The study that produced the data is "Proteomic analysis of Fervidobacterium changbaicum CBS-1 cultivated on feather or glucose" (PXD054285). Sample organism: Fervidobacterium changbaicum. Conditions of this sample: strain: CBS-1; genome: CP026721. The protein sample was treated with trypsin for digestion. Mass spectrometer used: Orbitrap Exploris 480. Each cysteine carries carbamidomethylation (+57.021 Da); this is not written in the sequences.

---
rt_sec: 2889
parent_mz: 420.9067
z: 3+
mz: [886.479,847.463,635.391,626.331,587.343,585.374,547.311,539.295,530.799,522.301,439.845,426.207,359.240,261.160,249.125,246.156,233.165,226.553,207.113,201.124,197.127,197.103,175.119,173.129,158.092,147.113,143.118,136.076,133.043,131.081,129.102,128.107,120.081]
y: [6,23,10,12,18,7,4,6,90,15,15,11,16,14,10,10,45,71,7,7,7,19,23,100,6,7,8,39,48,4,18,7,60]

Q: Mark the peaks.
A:
- y1, 175.119
- y2, 246.156
- y3, 359.240
- y4, 522.301
- y5, 635.391
- y7, 847.463
- y9++, 530.799
- y10++, 587.343
- b2, 201.124
- b6, 626.331
- y1-NH3, 158.092
- a2, 173.129
- internal-GRPD, 426.207
- immonium Y, 136.076

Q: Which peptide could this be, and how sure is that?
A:
#1 SLGRPDIYLAR [0.99]

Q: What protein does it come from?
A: Aminotransferase IV (CBS1_02900, A0ABX5QQP7), residues 126 to 136.

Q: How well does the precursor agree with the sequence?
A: Expected m/z 420.9068; deviation -0.3 ppm.